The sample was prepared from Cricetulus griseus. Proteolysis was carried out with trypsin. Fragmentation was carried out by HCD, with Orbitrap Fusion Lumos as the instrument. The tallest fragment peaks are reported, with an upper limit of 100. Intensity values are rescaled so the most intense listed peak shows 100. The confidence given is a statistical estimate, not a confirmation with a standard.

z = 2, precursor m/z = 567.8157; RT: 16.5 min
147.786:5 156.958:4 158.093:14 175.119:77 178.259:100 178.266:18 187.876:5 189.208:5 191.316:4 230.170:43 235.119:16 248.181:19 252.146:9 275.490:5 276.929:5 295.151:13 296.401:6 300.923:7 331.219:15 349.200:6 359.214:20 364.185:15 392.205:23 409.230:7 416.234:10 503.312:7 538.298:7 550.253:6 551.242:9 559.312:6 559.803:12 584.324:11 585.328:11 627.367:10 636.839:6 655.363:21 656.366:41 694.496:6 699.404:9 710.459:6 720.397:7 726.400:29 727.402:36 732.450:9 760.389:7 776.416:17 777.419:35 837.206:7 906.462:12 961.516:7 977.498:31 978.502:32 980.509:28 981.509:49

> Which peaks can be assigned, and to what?
ion	m/z
y1	175.12
whole tag	230.17
b6	726.40
y3-17	392.21
b5	655.36
b1	359.21
y8	776.42
a1	331.22
y1-17	158.09
y2-17	295.15
b4	584.32
a5	627.37
b2	416.23
y3	409.23

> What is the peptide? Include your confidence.
[+229.1629]-EGPAAAPHR
Assignment confidence: almost certain, 99%

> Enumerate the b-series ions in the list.
b1, b2, b4, b5 and b6.

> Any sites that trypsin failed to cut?
Missed cleavages: none.

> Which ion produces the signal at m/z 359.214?
That's b1 at m/z 359.214, in other words the first residue (E), charge 1+.

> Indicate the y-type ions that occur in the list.
y1, y3 and y8.